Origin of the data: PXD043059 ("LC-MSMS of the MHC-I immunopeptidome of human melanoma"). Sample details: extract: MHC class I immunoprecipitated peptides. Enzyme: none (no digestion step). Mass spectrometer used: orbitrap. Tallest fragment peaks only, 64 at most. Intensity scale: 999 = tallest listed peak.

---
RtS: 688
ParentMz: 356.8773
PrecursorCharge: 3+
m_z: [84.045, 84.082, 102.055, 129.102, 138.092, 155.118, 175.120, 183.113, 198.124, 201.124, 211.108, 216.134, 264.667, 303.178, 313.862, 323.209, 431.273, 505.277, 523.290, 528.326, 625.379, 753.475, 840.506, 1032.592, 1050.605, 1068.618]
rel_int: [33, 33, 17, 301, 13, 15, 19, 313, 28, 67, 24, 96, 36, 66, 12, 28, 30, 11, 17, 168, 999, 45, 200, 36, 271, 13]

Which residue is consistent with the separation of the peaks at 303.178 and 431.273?
The gap equals 128.095 and corresponds to lysine (K), which has a residue mass of 128.095.

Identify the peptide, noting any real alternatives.
* EVSKPPKQR | 99%

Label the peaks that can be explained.
imm. E-H2O (84.045); imm. K-NH3 (84.082); a1 (102.055); y1 (175.120); internal SK-H2O (198.124); a2 (201.124); b2-H2O (211.108); internal SK (216.134); y4²⁺ (264.667); y2 (303.178); y8³⁺ (313.862); internal KPP (323.209); y3 (431.273); b5-H2O (523.290); y4 (528.326); y5 (625.379); y6 (753.475); y7 (840.506); precursor (1068.618)